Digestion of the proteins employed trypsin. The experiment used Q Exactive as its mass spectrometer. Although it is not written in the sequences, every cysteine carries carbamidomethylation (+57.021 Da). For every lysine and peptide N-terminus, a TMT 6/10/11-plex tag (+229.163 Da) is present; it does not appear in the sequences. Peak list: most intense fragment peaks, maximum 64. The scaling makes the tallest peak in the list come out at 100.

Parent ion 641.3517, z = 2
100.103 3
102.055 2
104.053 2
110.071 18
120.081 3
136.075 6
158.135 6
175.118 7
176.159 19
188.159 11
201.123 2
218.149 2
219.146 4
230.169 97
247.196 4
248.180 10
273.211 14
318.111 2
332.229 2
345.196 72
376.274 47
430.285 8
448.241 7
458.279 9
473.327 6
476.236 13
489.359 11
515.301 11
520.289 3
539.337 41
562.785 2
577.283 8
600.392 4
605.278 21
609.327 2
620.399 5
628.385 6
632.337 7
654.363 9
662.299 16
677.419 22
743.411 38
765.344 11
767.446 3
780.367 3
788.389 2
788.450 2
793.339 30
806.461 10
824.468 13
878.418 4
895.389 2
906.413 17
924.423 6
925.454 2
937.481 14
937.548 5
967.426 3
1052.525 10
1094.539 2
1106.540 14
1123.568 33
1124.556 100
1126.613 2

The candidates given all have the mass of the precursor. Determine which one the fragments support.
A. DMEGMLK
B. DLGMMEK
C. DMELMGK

The answer is A, DMEGMLK.

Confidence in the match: 0.99
Annotation: {"cleaved tag": 230.17, "b(1)": 345.20, "y(1)": 376.27, "b(5)": 793.34, "y(4)": 677.42, "b(3)": 605.28, "b(4)": 662.30, "b(2)": 476.24, "a(5)": 765.34, "y(2)": 489.36, "y(5)": 806.46, "a(3)": 577.28, "a(2)": 448.24, "prec-H2O++": 632.34, "y(3)": 620.40, "imm E": 102.06, "internal-MEG": 318.11, "imm M": 104.05, "y(5)-H2O": 788.45}